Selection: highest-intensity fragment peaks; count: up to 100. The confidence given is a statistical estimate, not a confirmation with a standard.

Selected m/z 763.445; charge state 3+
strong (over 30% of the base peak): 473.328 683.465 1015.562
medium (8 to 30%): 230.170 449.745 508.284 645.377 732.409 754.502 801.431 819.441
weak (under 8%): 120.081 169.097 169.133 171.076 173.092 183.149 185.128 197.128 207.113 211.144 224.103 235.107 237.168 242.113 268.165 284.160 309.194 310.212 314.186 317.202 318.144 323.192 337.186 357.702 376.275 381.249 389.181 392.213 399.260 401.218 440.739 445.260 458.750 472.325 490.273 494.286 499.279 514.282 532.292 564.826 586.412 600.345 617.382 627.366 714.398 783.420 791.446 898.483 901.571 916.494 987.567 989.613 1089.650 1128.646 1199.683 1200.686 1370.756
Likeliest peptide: [TMT6plex]-SQSISSPVIATSFAPLPK[TMT6plex] 99%
Chemical formula: C99[13C]8H176N22[15N]2O30; Calculated monoisotopic mass: 2287.3193 Da; Share of listed intensity explained: 82%; Bonds covered: 16 of 17; Protein match: LD43650p (Mtch, Q9V3Y4); Protein positions: 294-311; Measured neutral mass: 2287.313 Da; Residues the ladder does not order: T11-S12
Peak labels:
  376.275 y(1)
  473.328 y(2)
  237.168 y(2)^2
  586.412 y(3)
  683.465 y(4)
  754.502 y(5)
  901.571 y(6)
  1089.650 y(8)
  317.202 b(1)
  445.260 b(2)
  532.292 b(3)
  645.377 b(4)
  732.409 b(5)
  819.441 b(6)
  916.494 b(7)
  1015.562 b(8)
  1128.646 b(9)
  1199.683 b(10)
  514.282 b(3)-H2O
  627.366 b(4)-H2O
  714.398 b(5)-H2O
  801.431 b(6)-H2O
  898.483 b(7)-H2O
  617.382 a(4)
  791.446 a(6)
  987.567 a(8)
  169.097 AP internal
  169.133 PV-CO internal
  173.092 AT internal
  183.149 PL-CO internal
  185.128 IA internal
  197.128 PV internal
  207.113 SF-CO internal
  211.144 PL internal
  235.107 SF internal
  284.160 SPV internal
  310.212 PVI internal
  381.249 PVIA internal
  120.081 immonium F
  230.170 cleaved tag
  1200.686 b(10)+i

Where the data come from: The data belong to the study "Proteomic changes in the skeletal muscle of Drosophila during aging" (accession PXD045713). Species of origin: Drosophila melanogaster. The sample: run type: fraction series; strain: w1118; material: thorax (skeletal muscle), male; mixed conditions: age 1 week and 8 weeks; fraction: 4. Proteins were proteolysed with trypsin. Spectra were acquired by HCD fragmentation; the instrument was Orbitrap Fusion.